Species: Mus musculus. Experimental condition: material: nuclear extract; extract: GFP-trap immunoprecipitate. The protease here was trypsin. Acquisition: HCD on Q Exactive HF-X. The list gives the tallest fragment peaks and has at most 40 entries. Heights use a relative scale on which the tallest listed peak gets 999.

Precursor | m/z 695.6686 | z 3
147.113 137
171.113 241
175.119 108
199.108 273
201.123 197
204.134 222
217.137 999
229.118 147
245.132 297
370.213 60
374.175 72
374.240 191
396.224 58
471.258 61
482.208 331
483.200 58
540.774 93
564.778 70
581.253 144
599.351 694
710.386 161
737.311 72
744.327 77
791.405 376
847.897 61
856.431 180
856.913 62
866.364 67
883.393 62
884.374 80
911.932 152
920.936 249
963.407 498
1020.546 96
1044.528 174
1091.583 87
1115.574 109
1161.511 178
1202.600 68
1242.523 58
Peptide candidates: {"MLEEKDHSASTEQPQGLGK": "very strong, 99%"}
Modified residues: none
Precursor mass error: -0.2 ppm
Share of listed intensity explained: 55%
Bond coverage: 9 of 18
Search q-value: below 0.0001
Protein: Zinc finger CCCH-type antiviral protein 1-like (Zc3hav1l, Q8BFR1)
Residues: 254-272
Precursor neutral mass: 2083.984 Da
Order not fixed by the main ion series: M1-L2, E4-H7, S10-Q13, P14-Q15, G16-L17
Peaks accounted for:
  147.113 y1
  171.113 int(GL)
  204.134 y2
  217.137 a2
  245.132 b2
  374.175 b3
  374.240 y4
  396.224 int(PQGL)
  599.351 y6
  710.386 y7-NH3
  847.897 y16-NH3²⁺
  866.364 b7-NH3
  883.393 b7
  911.932 y17-H2O²⁺
  920.936 y17²⁺
  1044.528 y10
  1115.574 y11
  1202.600 y12